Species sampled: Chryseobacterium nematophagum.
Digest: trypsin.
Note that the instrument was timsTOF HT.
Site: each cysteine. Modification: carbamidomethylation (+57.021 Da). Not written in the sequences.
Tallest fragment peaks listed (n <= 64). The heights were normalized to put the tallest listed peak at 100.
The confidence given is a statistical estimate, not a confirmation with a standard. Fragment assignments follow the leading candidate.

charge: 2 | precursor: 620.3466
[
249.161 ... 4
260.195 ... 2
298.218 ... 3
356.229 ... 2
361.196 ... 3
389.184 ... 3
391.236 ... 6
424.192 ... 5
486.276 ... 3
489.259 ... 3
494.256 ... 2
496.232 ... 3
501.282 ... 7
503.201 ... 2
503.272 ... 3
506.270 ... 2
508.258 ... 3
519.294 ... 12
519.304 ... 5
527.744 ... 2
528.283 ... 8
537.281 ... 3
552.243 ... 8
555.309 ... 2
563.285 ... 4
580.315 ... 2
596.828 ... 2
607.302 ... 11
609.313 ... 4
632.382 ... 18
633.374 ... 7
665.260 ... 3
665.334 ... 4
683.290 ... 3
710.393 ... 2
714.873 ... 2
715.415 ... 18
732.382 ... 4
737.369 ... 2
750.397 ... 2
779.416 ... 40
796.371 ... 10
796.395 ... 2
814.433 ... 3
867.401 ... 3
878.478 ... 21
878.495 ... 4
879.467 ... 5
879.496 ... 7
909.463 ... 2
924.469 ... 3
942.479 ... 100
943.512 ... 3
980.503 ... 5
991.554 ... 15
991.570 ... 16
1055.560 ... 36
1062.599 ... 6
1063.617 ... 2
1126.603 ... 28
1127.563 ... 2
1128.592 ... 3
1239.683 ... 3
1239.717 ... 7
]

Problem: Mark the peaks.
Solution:
m/z 260.195: y2+ +IK
m/z 391.236: y3+ +M
m/z 519.294: y4+ +Q
m/z 632.382: y5+ +I
m/z 779.416: y6+ +M[Oxidation]
m/z 942.479: y7+ +Y
m/z 1055.560: y8+ +I
m/z 528.283: y8++
m/z 1126.603: y9+ +A
m/z 298.218: b3+ +IAI
m/z 980.503: b8+
m/z 501.282: y4-H2O+
m/z 715.415: y6-CH4SO+
m/z 878.478: y7-CH4SO+
m/z 991.570: y8-CH4SO+
m/z 1062.599: y9-CH4SO+
m/z 1239.683: prec+
m/z 389.184: int M[Oxidation]IQ
m/z 424.192: int IYM[Oxidation]
m/z 486.276: int IQMI

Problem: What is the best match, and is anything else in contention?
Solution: IAIYM[Oxidation]IQMIK - very strong, 99%

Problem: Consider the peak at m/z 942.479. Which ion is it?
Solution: The ion y7+ gives the peak at m/z 942.479; it corresponds to the last 7 residues (YMIQMIK), charge 1+.